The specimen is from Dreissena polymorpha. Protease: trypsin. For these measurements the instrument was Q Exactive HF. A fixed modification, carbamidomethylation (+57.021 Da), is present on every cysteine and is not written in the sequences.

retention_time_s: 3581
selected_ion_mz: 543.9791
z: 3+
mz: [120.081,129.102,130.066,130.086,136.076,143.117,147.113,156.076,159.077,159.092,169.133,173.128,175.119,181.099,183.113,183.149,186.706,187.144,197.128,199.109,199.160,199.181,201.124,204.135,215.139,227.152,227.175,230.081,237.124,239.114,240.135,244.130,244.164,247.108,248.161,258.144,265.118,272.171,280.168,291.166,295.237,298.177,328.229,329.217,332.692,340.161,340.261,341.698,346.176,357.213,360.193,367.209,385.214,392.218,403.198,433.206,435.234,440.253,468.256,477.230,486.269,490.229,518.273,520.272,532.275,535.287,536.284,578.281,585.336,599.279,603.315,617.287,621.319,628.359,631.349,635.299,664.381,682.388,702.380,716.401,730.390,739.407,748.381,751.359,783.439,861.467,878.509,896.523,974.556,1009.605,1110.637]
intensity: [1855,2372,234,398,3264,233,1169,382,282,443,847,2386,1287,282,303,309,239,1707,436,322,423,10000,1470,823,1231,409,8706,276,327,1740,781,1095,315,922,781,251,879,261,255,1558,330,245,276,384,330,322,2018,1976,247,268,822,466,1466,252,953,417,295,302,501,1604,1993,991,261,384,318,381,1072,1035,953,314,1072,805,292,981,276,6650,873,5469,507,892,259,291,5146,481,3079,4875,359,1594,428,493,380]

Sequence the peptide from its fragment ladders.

The neutral mass of the precursor (m/z 543.9791, 3+) is 1628.915 Da.

y ions read from the C-terminal end; the starting point is water plus a proton (19.018):
y1 147.113: +128.095 = K
y2 248.161: +101.048 = T
y3 385.214: +137.053 = H
y4 486.269: +101.055 = T
y5 585.336: +99.067 = V
y6 682.388: +97.052 = P
y7 783.439: +101.051 = T
y8 896.523: +113.084 = L/I
y9 1009.605: +113.082 = L/I
y10 1110.637: +101.032 = T
Intact peptide (MH+) less the final y ion: 519.29 = an unread stretch

Reading the b ions from the N-terminus, with a proton (1.007) as the start:
b2 201.124: +200.117 = a mass that would fit L/I + S, or T + V
b3 258.144: +57.020 = G
b4 357.213: +99.069 = V
b5 520.272: +163.059 = Y
b6 621.319: +101.047 = T

Together the steps give [gap 200.117]GVYTLLTPVTHTK, with each open stretch written as its mass. Any L could be I.

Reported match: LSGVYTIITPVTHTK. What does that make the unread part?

LS weighs 200.116, for the gap of 200.117.
Calculated mass 1628.914 Da; observed 1628.915 Da.

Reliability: 99%
Fragment ions: y1-H2O (129.102), y1-NH3 (130.086), Imm-Y (136.076), y1 (147.113), a2 (173.128), b2-H2O (183.113), b2 (201.124), b3-H2O (240.135), int SGV (244.130), y2 (248.161), b3 (258.144), int TPV-H2O (280.168), int TPV (298.177), a4 (329.217), y6-H2O^2 (332.692), int THT (340.161), y6^2 (341.698), b4 (357.213), y3-H2O (367.209), y3 (385.214), y7^2 (392.218), int PVTH (435.234), y8-NH3^2 (440.253), y4-H2O (468.256), y4 (486.269), b5 (520.272), int PVTHT (536.284), y5 (585.336), b6-H2O (603.315), b6 (621.319), y11-H2O^2 (628.359), y6-H2O (664.381), y6 (682.388), b7-H2O (716.401), y7 (783.439), y8-H2O (878.509), y8 (896.523), y9 (1009.605), y10 (1110.637)